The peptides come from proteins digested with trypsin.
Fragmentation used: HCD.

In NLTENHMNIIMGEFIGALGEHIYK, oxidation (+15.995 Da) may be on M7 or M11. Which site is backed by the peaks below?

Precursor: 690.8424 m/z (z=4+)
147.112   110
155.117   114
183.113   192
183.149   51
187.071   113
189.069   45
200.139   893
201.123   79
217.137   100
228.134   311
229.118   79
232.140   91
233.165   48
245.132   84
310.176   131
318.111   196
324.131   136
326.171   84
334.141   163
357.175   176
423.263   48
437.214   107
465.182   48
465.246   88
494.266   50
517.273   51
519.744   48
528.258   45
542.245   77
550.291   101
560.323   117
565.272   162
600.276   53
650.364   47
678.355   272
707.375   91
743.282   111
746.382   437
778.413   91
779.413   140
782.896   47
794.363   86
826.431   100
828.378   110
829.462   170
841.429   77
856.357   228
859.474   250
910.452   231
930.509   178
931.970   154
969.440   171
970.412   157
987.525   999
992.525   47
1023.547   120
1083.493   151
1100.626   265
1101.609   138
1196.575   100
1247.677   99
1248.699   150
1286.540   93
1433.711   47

Ion(s) b7 at 856.357, b8 at 970.412 and b9 at 1083.493: match for M7, no match for M11. So it is M7: NLTENHM[Oxidation]NIIMGEFIGALGEHIYK.

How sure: very high
Marked peaks: y1 at 147.112; internal GE at 187.071; internal MG at 189.069; a2 at 200.139; internal IM-CO at 217.137; b2 at 228.134; internal IM at 245.132; y2 at 310.176; internal MGE at 318.111; internal GEH at 324.131; internal GEF at 334.141; y3 at 423.263; internal LGEH at 437.214; internal MGEF at 465.182; y9(2+) at 494.266; b9(2+) at 542.245; y4 at 560.323; y6 at 746.382; y14(2+) at 782.896; b7 at 856.357; y7 at 859.474; y8 at 930.509; b8 at 970.412; y9 at 987.525; b9 at 1083.493; y10 at 1100.626; b10 at 1196.575; y11 at 1247.677